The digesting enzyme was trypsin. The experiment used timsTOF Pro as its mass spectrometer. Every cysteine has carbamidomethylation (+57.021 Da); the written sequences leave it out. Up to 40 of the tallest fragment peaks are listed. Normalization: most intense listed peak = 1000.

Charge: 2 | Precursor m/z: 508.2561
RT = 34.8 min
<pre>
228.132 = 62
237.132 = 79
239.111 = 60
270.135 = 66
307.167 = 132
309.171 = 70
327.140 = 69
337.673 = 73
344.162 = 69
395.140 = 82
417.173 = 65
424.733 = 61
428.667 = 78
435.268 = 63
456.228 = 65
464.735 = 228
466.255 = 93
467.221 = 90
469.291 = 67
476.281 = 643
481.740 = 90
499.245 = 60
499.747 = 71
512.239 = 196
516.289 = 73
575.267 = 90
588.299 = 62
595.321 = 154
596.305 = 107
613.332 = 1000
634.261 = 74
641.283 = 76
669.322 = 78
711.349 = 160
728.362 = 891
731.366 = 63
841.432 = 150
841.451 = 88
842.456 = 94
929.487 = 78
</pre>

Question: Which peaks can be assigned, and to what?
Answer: {"239.111": "HT internal", "307.167": "y5^2", "456.228": "y8-NH3^2", "464.735": "y8^2", "467.221": "LDHT internal", "476.281": "y4", "499.245": "prec-H2O^2", "499.747": "prec-NH3^2", "595.321": "y5-H2O", "596.305": "y5-NH3", "613.332": "y5", "641.283": "b6", "711.349": "y6-NH3", "728.362": "y6", "841.451": "y7", "842.456": "y7+i"}

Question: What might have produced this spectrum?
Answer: SSLDHTSIR
Match confidence: very high
Competing matches: none

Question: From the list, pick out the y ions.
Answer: y4, y5, y6, y7 and y8.